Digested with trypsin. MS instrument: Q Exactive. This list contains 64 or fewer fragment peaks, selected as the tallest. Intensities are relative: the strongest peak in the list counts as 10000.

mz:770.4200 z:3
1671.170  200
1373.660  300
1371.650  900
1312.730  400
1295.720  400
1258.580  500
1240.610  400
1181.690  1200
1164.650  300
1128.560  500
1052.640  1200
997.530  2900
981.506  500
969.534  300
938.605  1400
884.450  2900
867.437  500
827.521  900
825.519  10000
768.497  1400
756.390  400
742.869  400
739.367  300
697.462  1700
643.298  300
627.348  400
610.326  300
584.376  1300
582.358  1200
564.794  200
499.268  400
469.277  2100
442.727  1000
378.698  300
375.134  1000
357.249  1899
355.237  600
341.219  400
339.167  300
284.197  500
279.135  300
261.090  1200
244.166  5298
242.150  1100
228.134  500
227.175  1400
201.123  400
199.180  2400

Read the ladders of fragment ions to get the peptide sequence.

The precursor, m/z 770.4200 with charge state 3+, has neutral mass 2308.238 Da.

y ions in order from the C-terminus, measured from water plus a proton (19.018):
y2 244.166: +225.148 = maybe K + P; order not shown
y3 357.249: +113.083 = L/I
y5 584.376: +227.127 = maybe A + R, or L/I + N, or Q + V; order not shown
y6 697.462: +113.086 = L/I
y7 768.497: +71.035 = A
y8 825.519: +57.022 = G
y9 938.605: +113.086 = L/I
y10 1052.640: +114.035 = N
y11 1181.690: +129.050 = E
y12 1312.730: +131.040 = M
From the final y ion to the whole peptide (MH+): 996.52 = a gap that this step does not resolve

From the N-terminus, the b series, with one proton (1.007) as its origin:
b2 227.175: +226.168 = a gap consistent with L/I + L/I
b3 284.197: +57.022 = G
b4 355.237: +71.040 = A
b(n) 627.348: +272.111 = a gap that this step does not resolve
b(n) 756.390: +129.042 = E
b(n) 884.450: +128.060 = Q
b(n) 997.530: +113.080 = L/I
b(n) 1371.650: +374.120 = a gap that this step does not resolve

These singly charged ions give only part of the sequence: [gap 226.168]GA[gap 272.111]EQLMENLGAL[gap 227.127]L[gap 225.148]. L is written for L/I.

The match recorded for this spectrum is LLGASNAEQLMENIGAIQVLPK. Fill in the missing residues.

226.168 Da is LL, whose residues add up to 226.168.
272.111 Da is SNA, whose residues add up to 272.112.
227.127 Da is QV, whose residues add up to 227.127.
225.148 Da is PK, whose residues add up to 225.148.
Peptide mass: 2308.246 Da (calculated).

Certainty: very high
Fragment matches: a2 = 199.180, b2 = 227.175, internal NI = 228.134, internal QL = 242.150, y2 = 244.166, internal ME = 261.090, b3 = 284.197, internal IQV = 341.219, b4 = 355.237, y3 = 357.249, internal MEN = 375.134, y5 = 584.376, b7-17 = 610.326, b7 = 627.348, y6 = 697.462, b8-17 = 739.367, b8 = 756.390, y7 = 768.497, y8 = 825.519, b9 = 884.450, y9 = 938.605, a10 = 969.534, b10 = 997.530, y10 = 1052.640, y11 = 1181.690, y12 = 1312.730, b13 = 1371.650